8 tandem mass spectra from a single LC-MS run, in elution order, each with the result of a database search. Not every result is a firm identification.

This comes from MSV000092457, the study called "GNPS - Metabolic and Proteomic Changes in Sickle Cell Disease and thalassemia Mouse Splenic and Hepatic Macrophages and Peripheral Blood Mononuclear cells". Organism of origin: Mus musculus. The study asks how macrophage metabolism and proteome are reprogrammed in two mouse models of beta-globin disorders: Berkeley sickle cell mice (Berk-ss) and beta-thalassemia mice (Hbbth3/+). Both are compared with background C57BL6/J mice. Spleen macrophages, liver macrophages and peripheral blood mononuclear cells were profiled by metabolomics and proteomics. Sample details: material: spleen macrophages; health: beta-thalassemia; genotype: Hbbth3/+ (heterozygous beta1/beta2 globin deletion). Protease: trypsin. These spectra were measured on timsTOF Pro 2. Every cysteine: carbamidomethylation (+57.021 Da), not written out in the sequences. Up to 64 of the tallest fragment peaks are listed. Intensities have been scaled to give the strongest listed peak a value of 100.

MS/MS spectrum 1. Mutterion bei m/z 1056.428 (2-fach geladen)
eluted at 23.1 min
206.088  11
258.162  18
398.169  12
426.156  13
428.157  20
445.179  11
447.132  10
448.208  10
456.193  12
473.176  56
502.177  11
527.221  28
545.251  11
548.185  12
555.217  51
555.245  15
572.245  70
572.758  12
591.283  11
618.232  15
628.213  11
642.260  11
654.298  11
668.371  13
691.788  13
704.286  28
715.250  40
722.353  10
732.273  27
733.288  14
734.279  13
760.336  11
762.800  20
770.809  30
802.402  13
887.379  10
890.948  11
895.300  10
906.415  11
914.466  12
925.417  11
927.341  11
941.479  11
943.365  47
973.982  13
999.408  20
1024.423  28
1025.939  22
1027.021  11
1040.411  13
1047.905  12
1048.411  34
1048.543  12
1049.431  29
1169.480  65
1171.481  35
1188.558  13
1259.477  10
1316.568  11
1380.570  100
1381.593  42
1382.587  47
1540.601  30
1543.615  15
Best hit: NGDWVCPNPSCGNM(ox)NFAR
Confidence: 90%
Not ruled out: n/a
Neutral mass: 2110.841 Da
Identified fragments:
206.088  11 <?>
258.162  18 <?>
398.169  12 <?>
426.156  13 <?>
428.157  20 <?>
445.179  11 <a4>
447.132  10 <?>
448.208  10 <?>
456.193  12 <?>
473.176  56 <b4>
502.177  11 <?>
527.221  28 <?>
545.251  11 <?>
548.185  12 <?>
555.217  51 <b5-NH3>
555.245  15 <?>
572.245  70 <b5>
572.758  12 <?>
591.283  11 <?>
618.232  15 <?>
628.213  11 <?>
642.260  11 <y11++>
654.298  11 <y5>
668.371  13 <?>
691.788  13 <?>
704.286  28 <?>
715.250  40 <b6-NH3>
722.353  10 <?>
732.273  27 <b6>
733.288  14 <?>
734.279  13 <?>
760.336  11 <?>
762.800  20 <?>
770.809  30 <y13++>
802.402  13 <?>
887.379  10 <?>
890.948  11 <?>
895.300  10 <?>
906.415  11 <?>
914.466  12 <?>
925.417  11 <?>
927.341  11 <?>
941.479  11 <?>
943.365  47 <b8>
973.982  13 <?>
999.408  20 <y17++>
1024.423  28 <precursor-CH4SO++>
1025.939  22 <?>
1027.021  11 <?>
1040.411  13 <b9>
1047.905  12 <precursor-NH3++>
1048.411  34 <?>
1048.543  12 <?>
1049.431  29 <?>
1169.480  65 <y10>
1171.481  35 <?>
1188.558  13 <?>
1259.477  10 <?>
1316.568  11 <y12-CH4SO>
1380.570  100 <y12>
1381.593  42 <?>
1382.587  47 <?>
1540.601  30 <y13>
1543.615  15 <?>

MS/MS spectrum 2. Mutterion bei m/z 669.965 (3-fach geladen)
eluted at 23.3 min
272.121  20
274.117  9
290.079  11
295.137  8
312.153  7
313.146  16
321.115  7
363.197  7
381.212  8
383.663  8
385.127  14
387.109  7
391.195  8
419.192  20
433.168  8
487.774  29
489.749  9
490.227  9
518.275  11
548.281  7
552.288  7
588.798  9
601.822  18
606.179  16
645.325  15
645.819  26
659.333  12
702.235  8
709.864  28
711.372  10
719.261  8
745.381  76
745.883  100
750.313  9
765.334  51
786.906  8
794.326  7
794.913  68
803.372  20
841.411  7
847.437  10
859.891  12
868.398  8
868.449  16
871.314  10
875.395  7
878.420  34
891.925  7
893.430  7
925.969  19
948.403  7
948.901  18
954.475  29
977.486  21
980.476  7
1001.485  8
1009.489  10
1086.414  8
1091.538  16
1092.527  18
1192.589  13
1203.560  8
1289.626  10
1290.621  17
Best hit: LCENSDPTNVLSCHFSK
Confidence: 99%
Not ruled out: n/a
Neutral mass: 2006.873 Da
Identified fragments:
272.121  20 <?>
274.117  9 <b2>
290.079  11 <?>
295.137  8 <?>
312.153  7 <?>
313.146  16 <?>
321.115  7 <?>
363.197  7 <y3-H2O>
381.212  8 <y3>
383.663  8 <?>
385.127  14 <SCH internal>
387.109  7 <?>
391.195  8 <?>
419.192  20 <?>
433.168  8 <?>
487.774  29 <?>
489.749  9 <?>
490.227  9 <?>
518.275  11 <y4>
548.281  7 <?>
552.288  7 <?>
588.798  9 <?>
601.822  18 <?>
606.179  16 <?>
645.325  15 <y11++>
645.819  26 <?>
659.333  12 <?>
702.235  8 <b6-NH3>
709.864  28 <?>
711.372  10 <?>
719.261  8 <b6>
745.381  76 <?>
745.883  100 <?>
750.313  9 <?>
765.334  51 <y6>
786.906  8 <?>
794.326  7 <?>
794.913  68 <?>
803.372  20 <y14++>
841.411  7 <?>
847.437  10 <?>
859.891  12 <?>
868.398  8 <?>
868.449  16 <?>
871.314  10 <?>
875.395  7 <?>
878.420  34 <y7>
891.925  7 <?>
893.430  7 <?>
925.969  19 <?>
948.403  7 <?>
948.901  18 <?>
954.475  29 <?>
977.486  21 <y8>
980.476  7 <?>
1001.485  8 <?>
1009.489  10 <?>
1086.414  8 <?>
1091.538  16 <y9>
1092.527  18 <?>
1192.589  13 <y10>
1203.560  8 <?>
1289.626  10 <y11>
1290.621  17 <?>

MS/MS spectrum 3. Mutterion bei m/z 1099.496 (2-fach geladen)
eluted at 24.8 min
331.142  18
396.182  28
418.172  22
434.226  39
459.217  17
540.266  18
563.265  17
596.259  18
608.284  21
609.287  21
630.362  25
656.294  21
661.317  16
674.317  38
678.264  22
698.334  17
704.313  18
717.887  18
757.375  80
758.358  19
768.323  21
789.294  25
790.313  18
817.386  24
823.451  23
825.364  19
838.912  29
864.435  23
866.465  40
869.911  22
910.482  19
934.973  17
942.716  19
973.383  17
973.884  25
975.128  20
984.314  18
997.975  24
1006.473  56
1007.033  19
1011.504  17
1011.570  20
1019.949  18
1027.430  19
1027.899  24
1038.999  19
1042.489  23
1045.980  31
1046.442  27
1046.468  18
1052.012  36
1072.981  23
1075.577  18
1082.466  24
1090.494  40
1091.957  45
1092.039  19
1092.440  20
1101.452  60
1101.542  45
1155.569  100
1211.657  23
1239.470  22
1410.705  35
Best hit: DFTCHQGTVLSCAISSDATK
Confidence: 60%
Not ruled out: NPDGYCGLGGTGVSCPM(ox)AIKK [5%]
The evidence is split between these peptides.
Neutral mass: 2196.977 Da
Identified fragments (best match):
331.142  18 <?>
396.182  28 <?>
418.172  22 <?>
434.226  39 <y4>
459.217  17 <?>
540.266  18 <?>
563.265  17 <?>
596.259  18 <?>
608.284  21 <y6>
609.287  21 <?>
630.362  25 <?>
656.294  21 <?>
661.317  16 <?>
674.317  38 <?>
678.264  22 <?>
698.334  17 <?>
704.313  18 <?>
717.887  18 <?>
757.375  80 <?>
758.358  19 <?>
768.323  21 <?>
789.294  25 <b6>
790.313  18 <?>
817.386  24 <?>
823.451  23 <?>
825.364  19 <?>
838.912  29 <?>
864.435  23 <?>
866.465  40 <?>
869.911  22 <?>
910.482  19 <?>
934.973  17 <?>
942.716  19 <?>
973.383  17 <?>
973.884  25 <?>
975.128  20 <?>
984.314  18 <?>
997.975  24 <?>
1006.473  56 <?>
1007.033  19 <?>
1011.504  17 <?>
1011.570  20 <?>
1019.949  18 <?>
1027.430  19 <?>
1027.899  24 <?>
1038.999  19 <?>
1042.489  23 <?>
1045.980  31 <?>
1046.442  27 <b9>
1046.468  18 <?>
1052.012  36 <?>
1072.981  23 <?>
1075.577  18 <?>
1082.466  24 <?>
1090.494  40 <precursor-H2O++>
1091.957  45 <?>
1092.039  19 <?>
1092.440  20 <?>
1101.452  60 <?>
1101.542  45 <?>
1155.569  100 <?>
1211.657  23 <?>
1239.470  22 <?>
1410.705  35 <?>

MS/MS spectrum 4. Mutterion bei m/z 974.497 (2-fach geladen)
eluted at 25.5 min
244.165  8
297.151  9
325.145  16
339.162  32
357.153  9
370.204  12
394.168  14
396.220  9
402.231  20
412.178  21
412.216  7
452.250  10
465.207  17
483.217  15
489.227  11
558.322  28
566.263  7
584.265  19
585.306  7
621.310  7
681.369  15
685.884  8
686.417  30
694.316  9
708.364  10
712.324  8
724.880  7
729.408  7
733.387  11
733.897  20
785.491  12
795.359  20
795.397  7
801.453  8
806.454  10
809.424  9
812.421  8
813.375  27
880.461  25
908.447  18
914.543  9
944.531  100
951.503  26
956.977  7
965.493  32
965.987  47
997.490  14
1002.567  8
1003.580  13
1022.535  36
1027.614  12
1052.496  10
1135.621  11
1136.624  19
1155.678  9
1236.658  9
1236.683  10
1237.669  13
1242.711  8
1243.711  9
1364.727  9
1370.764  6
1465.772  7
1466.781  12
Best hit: (pyro)-QAAASATQTIAAAQHAASAPK
Confidence: 99%
Not ruled out: n/a
Neutral mass: 1946.979 Da
Identified fragments:
244.165  8 <y2>
297.151  9 <?>
325.145  16 <b4>
339.162  32 <?>
357.153  9 <?>
370.204  12 <?>
394.168  14 <b5-H2O>
396.220  9 <?>
402.231  20 <y4>
412.178  21 <b5>
412.216  7 <?>
452.250  10 <?>
465.207  17 <b6-H2O>
483.217  15 <b6>
489.227  11 <?>
558.322  28 <?>
566.263  7 <b7-H2O>
584.265  19 <b7>
585.306  7 <?>
621.310  7 <?>
681.369  15 <y7>
685.884  8 <?>
686.417  30 <?>
694.316  9 <b8-H2O>
708.364  10 <?>
712.324  8 <b8>
724.880  7 <y15-NH3++>
729.408  7 <?>
733.387  11 <y15++>
733.897  20 <?>
785.491  12 <?>
795.359  20 <b9-H2O>
795.397  7 <?>
801.453  8 <?>
806.454  10 <?>
809.424  9 <y8>
812.421  8 <y17++>
813.375  27 <b9>
880.461  25 <y9>
908.447  18 <b10-H2O>
914.543  9 <?>
944.531  100 <?>
951.503  26 <y10>
956.977  7 <?>
965.493  32 <precursor-H2O++>
965.987  47 <precursor-NH3++>
997.490  14 <b11>
1002.567  8 <?>
1003.580  13 <?>
1022.535  36 <y11>
1027.614  12 <?>
1052.496  10 <?>
1135.621  11 <y12>
1136.624  19 <?>
1155.678  9 <?>
1236.658  9 <y13>
1236.683  10 <?>
1237.669  13 <y13 iso1>
1242.711  8 <?>
1243.711  9 <?>
1364.727  9 <y14>
1370.764  6 <?>
1465.772  7 <y15>
1466.781  12 <y15 iso1>

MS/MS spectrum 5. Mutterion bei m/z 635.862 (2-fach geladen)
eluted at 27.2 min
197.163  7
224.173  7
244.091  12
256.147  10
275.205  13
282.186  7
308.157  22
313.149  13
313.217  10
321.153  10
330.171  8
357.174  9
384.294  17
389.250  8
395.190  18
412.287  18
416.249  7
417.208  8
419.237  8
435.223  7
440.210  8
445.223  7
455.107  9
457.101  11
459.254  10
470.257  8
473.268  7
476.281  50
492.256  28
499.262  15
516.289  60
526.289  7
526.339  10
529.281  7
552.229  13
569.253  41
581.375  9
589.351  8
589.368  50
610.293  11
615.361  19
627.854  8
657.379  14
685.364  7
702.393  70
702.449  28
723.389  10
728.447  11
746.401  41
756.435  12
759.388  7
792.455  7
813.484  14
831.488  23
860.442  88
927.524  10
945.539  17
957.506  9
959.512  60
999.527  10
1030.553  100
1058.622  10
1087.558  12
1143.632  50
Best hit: (pyro)-QTINEILSNKK
Confidence: 90%
Not ruled out: n/a
Neutral mass: 1269.709 Da
Identified fragments:
197.163  7 <?>
224.173  7 <?>
244.091  12 <?>
256.147  10 <?>
275.205  13 <y2>
282.186  7 <?>
308.157  22 <b3-H2O>
313.149  13 <?>
313.217  10 <?>
321.153  10 <?>
330.171  8 <?>
357.174  9 <INE internal>
384.294  17 <?>
389.250  8 <y3>
395.190  18 <?>
412.287  18 <?>
416.249  7 <y7++>
417.208  8 <?>
419.237  8 <?>
435.223  7 <?>
440.210  8 <b4>
445.223  7 <?>
455.107  9 <?>
457.101  11 <?>
459.254  10 <y4-NH3>
470.257  8 <INEI internal>
473.268  7 <y8++>
476.281  50 <y4>
492.256  28 <?>
499.262  15 <?>
516.289  60 <?>
526.289  7 <?>
526.339  10 <?>
529.281  7 <?>
552.229  13 <b5-NH3>
569.253  41 <b5>
581.375  9 <?>
589.351  8 <?>
589.368  50 <y5>
610.293  11 <?>
615.361  19 <?>
627.854  8 <?>
657.379  14 <?>
685.364  7 <?>
702.393  70 <?>
702.449  28 <y6>
723.389  10 <?>
728.447  11 <?>
746.401  41 <?>
756.435  12 <?>
759.388  7 <?>
792.455  7 <?>
813.484  14 <y7-H2O>
831.488  23 <y7>
860.442  88 <?>
927.524  10 <y8-H2O>
945.539  17 <y8>
957.506  9 <?>
959.512  60 <?>
999.527  10 <?>
1030.553  100 <?>
1058.622  10 <y9>
1087.558  12 <?>
1143.632  50 <?>
Probable second peptide in the scan: KLAVNMVPFPR (2+), giving 412.287 -> b4; 419.237 -> y3; 516.289 -> y4; 615.361 -> y5; 746.401 -> y6; 756.435 -> b7; 860.442 -> y7; 959.512 -> y8; 1143.632 -> y10

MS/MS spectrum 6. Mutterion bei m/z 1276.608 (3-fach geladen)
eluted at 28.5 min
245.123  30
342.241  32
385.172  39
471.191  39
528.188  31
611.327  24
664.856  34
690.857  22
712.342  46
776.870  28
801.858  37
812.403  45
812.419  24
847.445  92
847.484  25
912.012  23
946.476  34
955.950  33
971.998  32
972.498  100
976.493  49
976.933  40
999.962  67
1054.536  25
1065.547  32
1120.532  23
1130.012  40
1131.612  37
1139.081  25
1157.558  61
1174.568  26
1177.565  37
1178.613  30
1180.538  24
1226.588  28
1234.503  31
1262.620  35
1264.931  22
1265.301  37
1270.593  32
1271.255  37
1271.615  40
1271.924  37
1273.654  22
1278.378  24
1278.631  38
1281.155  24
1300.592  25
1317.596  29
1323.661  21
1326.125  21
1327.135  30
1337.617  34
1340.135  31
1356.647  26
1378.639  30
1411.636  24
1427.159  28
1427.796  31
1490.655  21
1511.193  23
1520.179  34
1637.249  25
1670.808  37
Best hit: SGGASEPLLPHQPSLETQLYCGQAEGGSEGPSTSGTLK
Confidence: 60%
Not ruled out: n/a
Neutral mass: 3826.802 Da
Identified fragments:
245.123  30 <?>
342.241  32 <?>
385.172  39 <ASEP internal>
471.191  39 <b6-H2O>
528.188  31 <?>
611.327  24 <?>
664.856  34 <?>
690.857  22 <?>
712.342  46 <?>
776.870  28 <?>
801.858  37 <?>
812.403  45 <?>
812.419  24 <b9>
847.445  92 <y9>
847.484  25 <?>
912.012  23 <?>
946.476  34 <?>
955.950  33 <?>
971.998  32 <b19++>
972.498  100 <?>
976.493  49 <y10>
976.933  40 <?>
999.962  67 <y20++>
1054.536  25 <?>
1065.547  32 <?>
1120.532  23 <y12>
1130.012  40 <?>
1131.612  37 <?>
1139.081  25 <?>
1157.558  61 <b12-NH3>
1174.568  26 <b12>
1177.565  37 <y13>
1178.613  30 <?>
1180.538  24 <?>
1226.588  28 <y24-H2O++>
1234.503  31 <?>
1262.620  35 <?>
1264.931  22 <?>
1265.301  37 <?>
1270.593  32 <precursor-H2O+++>
1271.255  37 <?>
1271.615  40 <b13>
1271.924  37 <?>
1273.654  22 <?>
1278.378  24 <?>
1278.631  38 <?>
1281.155  24 <?>
1300.592  25 <?>
1317.596  29 <b25-NH3++>
1323.661  21 <?>
1326.125  21 <b25++>
1327.135  30 <?>
1337.617  34 <?>
1340.135  31 <?>
1356.647  26 <?>
1378.639  30 <?>
1411.636  24 <?>
1427.159  28 <?>
1427.796  31 <?>
1490.655  21 <?>
1511.193  23 <b30-NH3++>
1520.179  34 <?>
1637.249  25 <?>
1670.808  37 <?>

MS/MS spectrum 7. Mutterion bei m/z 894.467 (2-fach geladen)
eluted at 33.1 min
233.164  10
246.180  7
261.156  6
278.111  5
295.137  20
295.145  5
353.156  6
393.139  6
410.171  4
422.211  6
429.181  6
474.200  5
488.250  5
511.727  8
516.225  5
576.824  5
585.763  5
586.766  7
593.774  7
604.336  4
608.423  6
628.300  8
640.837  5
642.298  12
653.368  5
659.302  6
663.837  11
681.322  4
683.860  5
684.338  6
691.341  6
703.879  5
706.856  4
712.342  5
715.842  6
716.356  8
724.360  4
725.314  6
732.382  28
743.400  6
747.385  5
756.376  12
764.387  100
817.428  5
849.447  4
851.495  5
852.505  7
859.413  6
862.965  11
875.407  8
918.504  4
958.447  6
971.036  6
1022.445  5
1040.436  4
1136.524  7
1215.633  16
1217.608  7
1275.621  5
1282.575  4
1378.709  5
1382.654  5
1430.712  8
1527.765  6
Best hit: FIPSQHYVYM(ox)FLVK
Confidence: 90%
Not ruled out: n/a
Neutral mass: 1786.919 Da
Identified fragments:
233.164  10 <a2>
246.180  7 <y2>
261.156  6 <b2>
278.111  5 <?>
295.137  20 <?>
295.145  5 <?>
353.156  6 <SQH internal>
393.139  6 <?>
410.171  4 <VYM(ox) internal>
422.211  6 <?>
429.181  6 <?>
474.200  5 <?>
488.250  5 <?>
511.727  8 <?>
516.225  5 <?>
576.824  5 <?>
585.763  5 <?>
586.766  7 <?>
593.774  7 <?>
604.336  4 <?>
608.423  6 <?>
628.300  8 <?>
640.837  5 <?>
642.298  12 <?>
653.368  5 <y5>
659.302  6 <?>
663.837  11 <y10-NH3++>
681.322  4 <?>
683.860  5 <?>
684.338  6 <?>
691.341  6 <?>
703.879  5 <?>
706.856  4 <y11-H2O++>
712.342  5 <PSQHYV internal>
715.842  6 <?>
716.356  8 <?>
724.360  4 <?>
725.314  6 <?>
732.382  28 <y12-CH4SO++>
743.400  6 <?>
747.385  5 <?>
756.376  12 <?>
764.387  100 <y12++>
817.428  5 <?>
849.447  4 <?>
851.495  5 <?>
852.505  7 <?>
859.413  6 <?>
862.965  11 <?>
875.407  8 <?>
918.504  4 <?>
958.447  6 <?>
971.036  6 <?>
1022.445  5 <?>
1040.436  4 <?>
1136.524  7 <?>
1215.633  16 <y9>
1217.608  7 <?>
1275.621  5 <?>
1282.575  4 <b10>
1378.709  5 <?>
1382.654  5 <?>
1430.712  8 <y11>
1527.765  6 <y12>

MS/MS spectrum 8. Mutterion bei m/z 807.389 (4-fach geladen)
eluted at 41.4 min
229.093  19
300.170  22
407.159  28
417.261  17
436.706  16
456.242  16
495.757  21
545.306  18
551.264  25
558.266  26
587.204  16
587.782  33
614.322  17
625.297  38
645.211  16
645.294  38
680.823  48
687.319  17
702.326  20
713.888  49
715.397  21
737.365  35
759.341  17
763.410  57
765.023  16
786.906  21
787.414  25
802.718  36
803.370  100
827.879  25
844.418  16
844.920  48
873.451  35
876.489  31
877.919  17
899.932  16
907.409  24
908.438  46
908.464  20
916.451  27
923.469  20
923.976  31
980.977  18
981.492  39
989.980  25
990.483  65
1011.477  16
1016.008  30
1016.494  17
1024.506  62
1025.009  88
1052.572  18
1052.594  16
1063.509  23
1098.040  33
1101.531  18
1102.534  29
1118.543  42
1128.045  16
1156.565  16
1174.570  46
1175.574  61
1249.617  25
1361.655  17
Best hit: FSSHVSGTLGQFYQDVLWGPLDTADDSKR
Confidence: 99%
Not ruled out: n/a
Neutral mass: 3225.527 Da
Identified fragments:
229.093  19 <?>
300.170  22 <?>
407.159  28 <?>
417.261  17 <?>
436.706  16 <?>
456.242  16 <QDVL internal>
495.757  21 <?>
545.306  18 <?>
551.264  25 <b11++>
558.266  26 <b5>
587.204  16 <?>
587.782  33 <y11++>
614.322  17 <?>
625.297  38 <?>
645.211  16 <?>
645.294  38 <b6>
680.823  48 <y12++>
687.319  17 <?>
702.326  20 <b7>
713.888  49 <?>
715.397  21 <?>
737.365  35 <y13++>
759.341  17 <?>
763.410  57 <?>
765.023  16 <?>
786.906  21 <y14++>
787.414  25 <y14++ iso1>
802.718  36 <?>
803.370  100 <b8>
827.879  25 <b15++>
844.418  16 <y15++>
844.920  48 <?>
873.451  35 <?>
876.489  31 <?>
877.919  17 <?>
899.932  16 <y16-NH3++>
907.409  24 <y8>
908.438  46 <y16++>
908.464  20 <?>
916.451  27 <b9>
923.469  20 <y25+++>
923.976  31 <?>
980.977  18 <y17-H2O++>
981.492  39 <?>
989.980  25 <y17++>
990.483  65 <?>
1011.477  16 <?>
1016.008  30 <?>
1016.494  17 <?>
1024.506  62 <?>
1025.009  88 <?>
1052.572  18 <?>
1052.594  16 <?>
1063.509  23 <y18++>
1098.040  33 <?>
1101.531  18 <b11>
1102.534  29 <?>
1118.543  42 <y19-H2O++>
1128.045  16 <?>
1156.565  16 <y11-H2O>
1174.570  46 <y11>
1175.574  61 <y11 iso1>
1249.617  25 <?>
1361.655  17 <b25++>